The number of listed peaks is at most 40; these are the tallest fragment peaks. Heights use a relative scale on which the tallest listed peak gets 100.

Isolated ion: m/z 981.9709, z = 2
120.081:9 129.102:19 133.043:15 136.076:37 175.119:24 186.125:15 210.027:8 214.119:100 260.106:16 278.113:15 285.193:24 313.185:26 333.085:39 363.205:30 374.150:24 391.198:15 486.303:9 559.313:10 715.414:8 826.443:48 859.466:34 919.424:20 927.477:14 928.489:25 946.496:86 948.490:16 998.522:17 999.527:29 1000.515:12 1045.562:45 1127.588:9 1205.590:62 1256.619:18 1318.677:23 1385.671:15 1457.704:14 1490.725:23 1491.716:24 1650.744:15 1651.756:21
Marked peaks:
- y6, 559.313
- y7, 715.414
- y9, 859.466
- y10, 946.496
- y11, 1045.562
- y12, 1205.590
- y13, 1318.677
- y15, 1490.725
- y16, 1650.744
- b3, 214.119
- b4, 313.185
- y10-H2O, 928.489
- a3, 186.125
- a4, 285.193
- int(VC(+57.02)), 260.106
- int(C(+57.02)GD), 333.085
- Imm-C(cam), 133.043
- y16 13C, 1651.756
Shortlist: {"GGVVC(+57.02)GDLC(+57.02)VSGSRPVTGSV": "99%"}
Formula: C79H135N25O29S2
Calculated mass: 1961.9299 Da
Matched intensity: 58%
Backbone bonds with an ion: 10 of 19
Measured neutral mass: 1961.927 Da
Order not shown by the fragments: G1-V3, G6-D7, G12-S13, P15-V20

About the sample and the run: The biological source of the sample is Homo sapiens. Centrosomes purified from human material in two independent preparations; proteins analysed by nanoLC-MS/MS on a Q Exactive. The sample: material: purified centrosomes; extract: centrosome fraction; method: nanoLC-MS/MS, Q Exactive. Tandem mass spectra were obtained by HCD.